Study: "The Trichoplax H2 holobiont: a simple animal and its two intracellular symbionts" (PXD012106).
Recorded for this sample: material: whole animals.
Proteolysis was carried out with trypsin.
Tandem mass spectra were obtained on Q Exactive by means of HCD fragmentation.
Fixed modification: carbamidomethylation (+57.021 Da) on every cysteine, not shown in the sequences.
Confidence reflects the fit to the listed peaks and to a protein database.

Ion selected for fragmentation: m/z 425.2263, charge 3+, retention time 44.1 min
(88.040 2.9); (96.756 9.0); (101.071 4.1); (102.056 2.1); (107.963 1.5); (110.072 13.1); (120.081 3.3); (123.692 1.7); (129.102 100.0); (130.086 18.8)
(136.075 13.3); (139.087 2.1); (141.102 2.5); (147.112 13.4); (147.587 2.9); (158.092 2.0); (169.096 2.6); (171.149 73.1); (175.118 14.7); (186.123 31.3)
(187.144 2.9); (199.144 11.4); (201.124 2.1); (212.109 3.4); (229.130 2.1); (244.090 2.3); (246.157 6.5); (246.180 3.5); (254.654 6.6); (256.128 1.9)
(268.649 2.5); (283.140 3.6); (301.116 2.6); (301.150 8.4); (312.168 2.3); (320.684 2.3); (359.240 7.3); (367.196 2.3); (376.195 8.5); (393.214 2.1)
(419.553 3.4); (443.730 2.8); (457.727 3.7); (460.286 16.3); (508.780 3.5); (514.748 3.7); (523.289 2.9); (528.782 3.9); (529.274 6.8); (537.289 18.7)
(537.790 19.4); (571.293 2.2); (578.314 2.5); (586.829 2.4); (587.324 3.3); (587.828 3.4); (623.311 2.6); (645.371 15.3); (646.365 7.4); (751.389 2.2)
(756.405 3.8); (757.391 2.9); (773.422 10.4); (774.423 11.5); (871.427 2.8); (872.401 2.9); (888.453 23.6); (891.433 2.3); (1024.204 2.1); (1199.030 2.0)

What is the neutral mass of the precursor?
First m/z − 1.00728, then × 3: 1272.657 Da.

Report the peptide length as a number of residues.
10 residues long.

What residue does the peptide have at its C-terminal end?
That is lysine (K).

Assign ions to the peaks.
147.112 = y1 +K | 246.180 = y2 +V | 523.289 = y4 +YN | 147.587 = b2 2+ +HR | 212.109 = b3 2+ +E | 268.649 = b4 2+ +L | 312.168 = b5 2+ +S | 751.389 = b6 +Q | 376.195 = b6 2+ | 457.727 = b7 2+ +Y | 514.748 = b8 2+ +N | 129.102 = y1-H2O | 130.086 = y1-NH3 | 419.553 = p-NH3 3+ | 101.071 = imm(Q) | 102.056 = imm(E) | 110.072 = imm(H) | 136.075 = imm(Y)

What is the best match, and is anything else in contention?
HRELSQYNVK
Probability: 99%
Probably co-isolated: VVGKDQGQTLAR [z=3] - 175.118 = y1 | 199.144 = b2 | 246.157 = y2 | 359.240 = y3 | 460.286 = y4 | 645.371 = y6 | 773.422 = y7 | 888.453 = y8